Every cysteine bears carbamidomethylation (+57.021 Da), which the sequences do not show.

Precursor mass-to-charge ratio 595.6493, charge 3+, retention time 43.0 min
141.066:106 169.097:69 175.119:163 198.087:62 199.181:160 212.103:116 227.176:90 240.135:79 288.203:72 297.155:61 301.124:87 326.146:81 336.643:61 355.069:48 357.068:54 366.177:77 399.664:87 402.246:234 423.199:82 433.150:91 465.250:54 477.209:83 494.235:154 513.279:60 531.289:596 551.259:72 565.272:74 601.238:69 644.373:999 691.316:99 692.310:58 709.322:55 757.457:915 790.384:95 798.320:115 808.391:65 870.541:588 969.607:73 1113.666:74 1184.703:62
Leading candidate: ACANP[Oxidation]AAGSVILLENLR
Probability correct: 40%
Could also be: n/a
Measured neutral mass: 1783.926 Da
What each peak is: 175.119 y1; 288.203 y2; 402.246 y3; 531.289 y4; 644.373 y5; 757.457 y6; 870.541 y7; 969.607 y8; 1113.666 y10; 1184.703 y11; 601.238 b6; 513.279 y4-H2O; 798.320 b9-H2O; 199.181 int. IL-CO; 227.176 int. IL

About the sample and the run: Sample from Homo sapiens. Recorded for this sample: material: lens fiber cells; extract: urea-insoluble fraction. The digesting enzyme was trypsin. MS/MS on Q Exactive, fragmentation by HCD.